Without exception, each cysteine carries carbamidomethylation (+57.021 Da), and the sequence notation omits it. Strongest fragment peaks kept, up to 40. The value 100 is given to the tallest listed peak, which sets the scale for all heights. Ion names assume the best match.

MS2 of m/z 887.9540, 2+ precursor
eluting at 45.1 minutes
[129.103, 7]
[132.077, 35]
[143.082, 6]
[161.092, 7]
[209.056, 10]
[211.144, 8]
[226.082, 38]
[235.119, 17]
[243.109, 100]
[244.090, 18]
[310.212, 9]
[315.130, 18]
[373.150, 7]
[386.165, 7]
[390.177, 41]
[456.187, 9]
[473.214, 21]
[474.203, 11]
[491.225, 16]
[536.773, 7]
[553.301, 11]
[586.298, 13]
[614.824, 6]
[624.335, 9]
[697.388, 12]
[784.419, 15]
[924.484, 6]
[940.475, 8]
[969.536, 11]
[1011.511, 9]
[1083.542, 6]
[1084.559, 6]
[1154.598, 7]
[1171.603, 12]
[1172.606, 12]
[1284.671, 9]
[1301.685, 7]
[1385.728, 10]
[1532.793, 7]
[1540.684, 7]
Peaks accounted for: 243.109: b2, 390.177: b3, 226.082: b2-NH3, 473.214: b4-H2O, 315.130: internal NEA, 491.225: b4, 784.419: y8, 586.298: y12^2, 1172.606: y12+i, 1171.603: y12, 474.203: b4-NH3, 553.301: internal PLVNE, 969.536: y10, 1385.728: y14, 624.335: internal PLVNEA, 1284.671: y13, 310.212: internal PLV, 211.144: internal PL, 1532.793: y15, 161.092: y2, 373.150: b3-NH3, 386.165: internal NEAA, 143.082: y2-H2O, 1084.559: y11
Peptide call: NQFTLSDGKPLVNEAAA
P(correct): 99%
PTMs: none
Error: +2.1 ppm
Explained intensity: 71%
Protein match: ATP synthase subunit alpha (atpA, Q0RDB2)
Precursor neutral mass: 1773.893 Da
Specificity: one end was not made by the enzyme

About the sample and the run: Sample source (organism): Frankia alni ACN14a. Experimental condition: strain: ACN14a. enzyme=trypsin. Run on Q Exactive.